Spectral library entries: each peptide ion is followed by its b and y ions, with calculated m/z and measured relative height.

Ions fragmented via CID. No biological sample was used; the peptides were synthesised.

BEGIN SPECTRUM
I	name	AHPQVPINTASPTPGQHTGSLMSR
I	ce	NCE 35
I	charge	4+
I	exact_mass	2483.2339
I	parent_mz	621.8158
     peak_mz       height   annotation
--------------------------------------
     175.119            1           y1
     209.103           54           b2
     253.641            1         y4^2
     262.151            6           y2
     267.145            5         b5^2
     296.817            1         y8^3
     297.157            1         y5^2
     306.156            2           b3
     315.672           19         b6^2
     339.503            3         y9^3
     358.510           15        y10^3
     372.214           30         b7^2
     376.192            6         y7^2
     393.191            5           y3
     424.544            4        y12^3
     429.235           39         b8^2
     434.215           11           b4
     444.721            9         y8^2
     456.894          149        y13^3
     479.759          199         b9^2
     485.905          107        y14^3
     506.276          294           y4
     509.584           40        y15^3
     515.277          282        b10^2
     533.283          118           b5
     537.261           75        y10^2
     558.793          372        b11^2
     578.629           40        b17^3
     581.281           71        y17^3
     585.788          117        y11^2
     593.308           34           y5
     607.320           24        b12^2
     612.311           52        b18^3
     630.336            7           b6
     631.318            2        b19^3
     636.312           30        y12^2
     650.329           18           y6
     657.844           33        b13^2
     684.838          677        y13^2
     698.024            4        b21^3
     706.370           12        b14^2
     728.354          999        y14^2
     741.704           14        b22^3
     743.420           90           b7
     751.377           20           y7
     759.387           57        y22^3
     763.873          179        y15^2
     770.715            5        b23^3
     798.910            6        b16^2
     814.396           62        y16^2
     857.463           48           b8
     867.440            6        b17^2
     871.418           32        y17^2
     888.436            7           y8
     917.963            1        b18^2
     946.474            2        b19^2
     958.510           15           b9
     989.990            2        b20^2
    1029.548           30          b10
    1116.580           21          b11
END SPECTRUM

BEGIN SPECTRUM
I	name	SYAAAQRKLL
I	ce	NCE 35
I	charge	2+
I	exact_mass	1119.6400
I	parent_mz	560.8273
     peak_mz       height   annotation
--------------------------------------
     245.186           53           y2
     251.103          202           b2
     322.140          198           b3
     329.224            6         y5^2
     364.742           48         y6^2
     373.281           30           y3
     393.177           67           b4
     400.261          112         y7^2
     435.780          473         y8^2
     438.738           48         b8^2
     464.214           32           b5
     495.280          999         b9^2
     517.311           66         y9^2
     529.382           81           y4
     592.273            4           b6
     657.441          118           y5
     728.478          230           y6
     748.374           54           b7
     799.515          207           y7
     870.552          176           y8
     876.469          157           b8
     989.553            2           b9
END SPECTRUM

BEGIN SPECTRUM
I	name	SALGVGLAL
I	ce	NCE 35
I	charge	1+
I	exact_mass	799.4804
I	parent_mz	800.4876
     peak_mz       height   annotation
--------------------------------------
     272.160            3           b3
     316.223            3           y3
     329.182           18           b4
     373.245           18           y4
     428.250          142           b5
     472.313           49           y5
     485.272           77           b6
     529.334          154           y6
     598.356          545           b7
     642.419          235           y7
     669.393          999           b8
     713.456            2           y8
END SPECTRUM

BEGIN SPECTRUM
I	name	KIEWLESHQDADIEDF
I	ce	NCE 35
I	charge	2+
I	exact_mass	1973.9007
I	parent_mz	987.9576
     peak_mz       height   annotation
--------------------------------------
     281.113            5           y2
     371.229           24           b3
     410.156           16           y3
     512.267            6         b8^2
     523.240           34           y4
     545.228            3         y9^2
     557.308           26           b4
     576.296            7         b9^2
     633.809           30        b10^2
     638.267           14           y5
     653.265           14        y11^2
     669.328           34        b11^2
     670.392           66           b5
     709.304           35           y6
     726.841          376        b12^2
     783.383          411        b13^2
     799.435          139           b6
     824.331           21           y7
     847.905          598        b14^2
     867.368            6        y14^2
     886.467           55           b7
     905.418          999        b15^2
     923.910            5        y15^2
     952.389           51           y8
    1023.526          128           b8
    1089.448           65           y9
    1151.584          101           b9
    1176.480          131          y10
    1266.611          169          b10
    1305.523           73          y11
    1337.648          122          b11
    1418.607           51          y12
    1452.675          152          b12
    1565.759          109          b13
    1604.686           52          y13
    1694.802            6          b14
    1733.729           26          y14
    1809.829            1          b15
    1846.813            8          y15
END SPECTRUM

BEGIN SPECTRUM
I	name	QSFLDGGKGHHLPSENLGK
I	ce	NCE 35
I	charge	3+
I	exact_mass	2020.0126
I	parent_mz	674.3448
     peak_mz       height   annotation
--------------------------------------
     204.134           15           y2
     216.098           11           b2
     216.134           11         y4^2
     317.218           13           y3
     324.172            3         y6^2
     363.166           36           b3
     417.211            6         b8^2
     429.240           31         y8^2
     431.261           82           y4
     476.250           18           b4
     497.769          235         y9^2
     514.251           17        b10^2
     560.304           73           y5
     566.299           30        y10^2
     582.781           64        b11^2
     591.277           38           b5
     594.810          115        y11^2
     639.323          212        b12^2
     647.336           35           y6
     687.368           93        y13^2
     687.849           93        b13^2
     705.320           13           b7
     715.879          615        y14^2
     731.365            5        b14^2
     744.389          999           y7
     773.392          319        y15^2
     829.934          153        y16^2
     833.415           18           b8
     852.908           10        b16^2
     857.473          150           y8
     890.437           32           b9
     903.468          262        y17^2
     909.450           31        b17^2
     937.961           24        b18^2
     946.984           29        y18^2
     994.532           25           y9
    1027.496           17          b10
    1131.591            9          y10
    1164.554            7          b11
    1188.612            3          y11
    1374.691            2          b13
END SPECTRUM

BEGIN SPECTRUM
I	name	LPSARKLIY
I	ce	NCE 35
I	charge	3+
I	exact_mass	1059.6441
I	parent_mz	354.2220
     peak_mz       height   annotation
--------------------------------------
     182.081           15           y1
     211.144           10           b2
     263.161            1         b5^2
     295.165            3           y2
     298.176            1           b3
     327.208            1         b6^2
     382.245            1         y6^2
     383.750           25         b7^2
     408.249            1           y3
     425.761          122         y7^2
     440.292           20         b8^2
     474.287          999         y8^2
     525.314            1           b5
     536.344            4           y4
     653.409            2           b6
     692.445            1           y5
     763.482            1           y6
     766.493            1           b7
     850.515            1           y7
END SPECTRUM

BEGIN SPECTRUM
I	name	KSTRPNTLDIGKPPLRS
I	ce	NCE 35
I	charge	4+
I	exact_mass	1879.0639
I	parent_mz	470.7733
     peak_mz       height   annotation
--------------------------------------
     158.433            1         b4^3
     159.095            4         b3^2
     188.121            5         y3^2
     190.783            3         b5^3
     216.134            8           b2
     233.150            6         y6^3
     236.648           14         y4^2
     237.145           10         b4^2
     252.157            8         y7^3
     262.151           10           y2
     262.480           10         b7^3
     285.174          571         y5^2
     285.672          176         b5^2
     289.852            8         y8^3
     300.175           15         b8^3
     317.182           11           b3
     328.194            6         y9^3
     338.517           12         b9^3
     349.221           51         y6^2
     375.235           61           y3
     376.212           15        b10^3
     377.732           26         y7^2
     393.217           13         b7^2
     395.219           49        b11^3
     399.571           35        y11^3
     437.586           75        y12^3
     437.917           75        b12^3
     449.759           79         b8^2
     469.937            1        y13^3
     472.288           32           y4
     473.283           26           b4
     491.788           17         y9^2
     502.619           20        b14^3
     507.272          688         b9^2
     540.314           32        b15^3
     548.330           52        y10^2
     555.653          202        y15^3
     563.814          229        b10^2
     569.341          999           y5
     570.336          341           b5
     584.664          721        y16^3
     598.854           83        y11^2
     656.373          357        b12^2
     684.379           10           b6
     697.436           21           y6
     704.401           15        y13^2
     753.425            5        b14^2
     754.457           22           y7
     782.452            3        y14^2
     785.426            7           b7
     867.541            8           y8
     888.018            3        b16^2
     898.510           10           b8
     982.568            1           y9
    1013.537           23           b9
    1095.652            1          y10
    1126.621            7          b10
    1183.643           13          b11
END SPECTRUM

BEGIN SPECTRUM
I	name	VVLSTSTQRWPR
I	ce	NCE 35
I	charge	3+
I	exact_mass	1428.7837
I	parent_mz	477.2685
     peak_mz       height   annotation
--------------------------------------
     175.119            2           y1
     199.144           77           b2
     229.629            1         y3^2
     272.172            2           y2
     307.680            1         y4^2
     312.228           15           b3
     399.260           18           b4
     422.233            3         y6^2
     458.251            6           y3
     465.749           45         y7^2
     486.777            2         b9^2
     500.308            4           b5
     516.273           29         y8^2
     559.789          137         y9^2
     587.340            2           b6
     616.331          999        y10^2
     628.343            5        b11^2
     688.388            1           b7
     742.411           22           y5
END SPECTRUM

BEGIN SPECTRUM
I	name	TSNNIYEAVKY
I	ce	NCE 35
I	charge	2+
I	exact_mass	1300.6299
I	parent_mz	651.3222
     peak_mz       height   annotation
--------------------------------------
     182.081            3           y1
     189.087           12           b2
     303.130            7           b3
     310.176          972           y2
     409.245           86           y3
     417.173           56           b4
     443.239            4         y7^2
     480.282          165           y4
     500.261            3         y8^2
     530.257          295           b5
     557.282           44         y9^2
     560.785           28        b10^2
     600.798           24        y10^2
     609.324          204           y5
     693.320           64           b6
     772.388          653           y6
     822.363           68           b7
     885.472          115           y7
     893.400           85           b8
     992.468          999           b9
     999.515           89           y8
    1113.557          147           y9
    1120.563           67          b10
    1200.589           11          y10
END SPECTRUM

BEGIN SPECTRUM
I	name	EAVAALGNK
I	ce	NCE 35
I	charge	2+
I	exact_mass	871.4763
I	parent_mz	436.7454
     peak_mz       height   annotation
--------------------------------------
     147.113           25           y1
     201.087          100           b2
     216.134            1         y4^2
     261.156           81           y2
     287.171           27         y6^2
     300.155           68           b3
     318.177          999           y3
     336.706          388         y7^2
     371.193           28           b4
     372.224           10         y8^2
     431.261          469           y4
     442.230            6           b5
     502.298          679           y5
     555.314           63           b6
     573.336          620           y6
     612.335            8           b7
     672.404          177           y7
     726.378            9           b8
     743.441            6           y8
END SPECTRUM

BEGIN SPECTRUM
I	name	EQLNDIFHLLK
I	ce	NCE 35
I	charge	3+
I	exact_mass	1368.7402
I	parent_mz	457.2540
     peak_mz       height   annotation
--------------------------------------
     147.113           14           y1
     187.144            6         y3^2
     258.108           15           b2
     260.197           20           y2
     329.208           59         y5^2
     371.193           35           b3
     373.281           11           y3
     385.750           98         y6^2
     443.263          184         y7^2
     485.235            5           b4
     499.241            5         b8^2
     500.285          999         y8^2
     510.340           13           y4
     555.783           16         b9^2
     556.827          904         y9^2
     600.262           17           b5
     612.325           22        b10^2
     657.408          134           y5
     713.346            7           b6
     770.492            4           y6
     860.415            1           b7
     885.519            1           y7
     997.474            1           b8
     999.562            1           y8
    1110.558            1           b9
END SPECTRUM